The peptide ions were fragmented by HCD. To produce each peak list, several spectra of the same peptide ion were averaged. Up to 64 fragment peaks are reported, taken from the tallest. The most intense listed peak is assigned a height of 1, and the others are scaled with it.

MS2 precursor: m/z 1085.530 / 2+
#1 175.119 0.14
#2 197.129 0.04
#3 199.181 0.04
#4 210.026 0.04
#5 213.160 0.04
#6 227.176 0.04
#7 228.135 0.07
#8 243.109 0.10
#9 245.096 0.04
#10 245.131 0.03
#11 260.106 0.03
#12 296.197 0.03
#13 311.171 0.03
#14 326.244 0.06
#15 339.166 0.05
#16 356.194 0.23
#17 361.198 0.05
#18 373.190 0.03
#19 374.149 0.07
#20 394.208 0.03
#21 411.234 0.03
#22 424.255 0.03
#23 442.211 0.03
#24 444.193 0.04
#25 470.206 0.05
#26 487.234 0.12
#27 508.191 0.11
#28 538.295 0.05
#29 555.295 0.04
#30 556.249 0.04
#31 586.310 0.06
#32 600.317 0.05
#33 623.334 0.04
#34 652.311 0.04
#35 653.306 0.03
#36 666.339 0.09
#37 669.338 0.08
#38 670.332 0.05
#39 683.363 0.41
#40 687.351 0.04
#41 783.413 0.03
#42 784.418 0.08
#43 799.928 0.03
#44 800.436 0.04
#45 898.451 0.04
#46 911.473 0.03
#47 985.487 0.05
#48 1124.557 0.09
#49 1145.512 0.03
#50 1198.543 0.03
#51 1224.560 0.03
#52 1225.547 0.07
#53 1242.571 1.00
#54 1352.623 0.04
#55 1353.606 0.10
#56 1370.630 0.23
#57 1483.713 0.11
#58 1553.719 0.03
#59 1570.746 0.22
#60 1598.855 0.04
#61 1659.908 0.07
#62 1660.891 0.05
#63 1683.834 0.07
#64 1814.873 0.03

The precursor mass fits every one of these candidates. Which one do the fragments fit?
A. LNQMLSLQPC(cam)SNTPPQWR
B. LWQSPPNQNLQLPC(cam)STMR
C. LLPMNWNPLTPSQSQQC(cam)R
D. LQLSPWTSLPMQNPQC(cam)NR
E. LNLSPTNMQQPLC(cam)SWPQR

A = LNQMLSLQPC(cam)SNTPPQWR. In terms of matched b and y ions, the counts are 20 for A, 1 for B, 2 for C, 1 for D and 4 for E.

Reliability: 0.99
Peak assignments: 175.119 [y1] | 228.135 [b2] | 243.109 [internal NQ] | 245.131 [internal ML] | 260.106 [internal QM] | 339.166 [b3-17] | 356.194 [b3] | 361.198 [y2] | 373.190 [internal QML] | 374.149 [internal NQM] | 470.206 [b4-17] | 487.234 [b4] | 586.310 [y4] | 600.317 [b5] | 666.339 [y5-17] | 669.338 [b6-18] | 670.332 [b6-18 13C] | 683.363 [y5] | 687.351 [b6] | 783.413 [b7-17] | 784.418 [y6] | 800.436 [b7] | 898.451 [y7] | 911.473 [b8-17] | 985.487 [y8] | 1145.512 [y9] | 1224.560 [y10-18] | 1225.547 [y10-17] | 1242.571 [y10] | 1352.623 [y11-18] | 1353.606 [y11-17] | 1370.630 [y11] | 1483.713 [y12] | 1553.719 [y13-17] | 1570.746 [y13] | 1683.834 [y14] | 1814.873 [y15]